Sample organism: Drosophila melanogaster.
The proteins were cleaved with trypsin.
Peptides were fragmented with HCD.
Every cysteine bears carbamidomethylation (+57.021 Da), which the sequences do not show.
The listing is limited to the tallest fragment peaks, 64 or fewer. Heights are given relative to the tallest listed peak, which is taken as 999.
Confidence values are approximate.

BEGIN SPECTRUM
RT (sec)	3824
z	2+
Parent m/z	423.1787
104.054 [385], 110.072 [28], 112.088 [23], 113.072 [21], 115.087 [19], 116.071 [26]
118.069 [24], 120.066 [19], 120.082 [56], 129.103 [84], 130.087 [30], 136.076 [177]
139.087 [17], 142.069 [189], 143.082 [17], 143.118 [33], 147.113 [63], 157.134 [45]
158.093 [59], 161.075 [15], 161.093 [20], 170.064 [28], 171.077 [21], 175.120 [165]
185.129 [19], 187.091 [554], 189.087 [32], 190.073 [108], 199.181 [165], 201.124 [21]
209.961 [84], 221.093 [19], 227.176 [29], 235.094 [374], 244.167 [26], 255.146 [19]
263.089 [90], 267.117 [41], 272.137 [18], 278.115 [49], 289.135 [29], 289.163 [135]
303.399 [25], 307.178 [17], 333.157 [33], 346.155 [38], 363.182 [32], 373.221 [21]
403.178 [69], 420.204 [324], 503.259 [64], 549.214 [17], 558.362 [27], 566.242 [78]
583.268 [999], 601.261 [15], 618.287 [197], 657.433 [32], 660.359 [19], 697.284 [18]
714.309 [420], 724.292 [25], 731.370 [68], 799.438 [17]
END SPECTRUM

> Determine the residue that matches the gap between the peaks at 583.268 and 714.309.
The separation is 131.041, consistent with methionine (M) at residue mass 131.040.

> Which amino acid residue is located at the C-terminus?
The residue is arginine (R).

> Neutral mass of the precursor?
The value is 844.343 Da, the product of (m/z − 1.00728) and 2.

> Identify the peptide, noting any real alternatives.
MMYGGMR
How sure: 0.99
Runners-up: n/a

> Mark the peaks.
| m/z | ion |
|---|---|
| 175.120 | y1 |
| 363.182 | y3 |
| 420.204 | y4 |
| 583.268 | y5 |
| 714.309 | y6 |
| 263.089 | b2 |
| 158.093 | y1-17 |
| 289.135 | y2-17 |
| 346.155 | y3-17 |
| 403.178 | y4-17 |
| 566.242 | y5-17 |
| 697.284 | y6-17 |
| 235.094 | a2 |
| 221.093 | internal-YG |
| 278.115 | internal-YGG |
| 104.054 | imm(M) |
| 112.088 | imm(R-17) |
| 136.076 | imm(Y) |

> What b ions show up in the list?
b2.

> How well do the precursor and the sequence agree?
+4.1 ppm, based on a calculated m/z of 423.1770.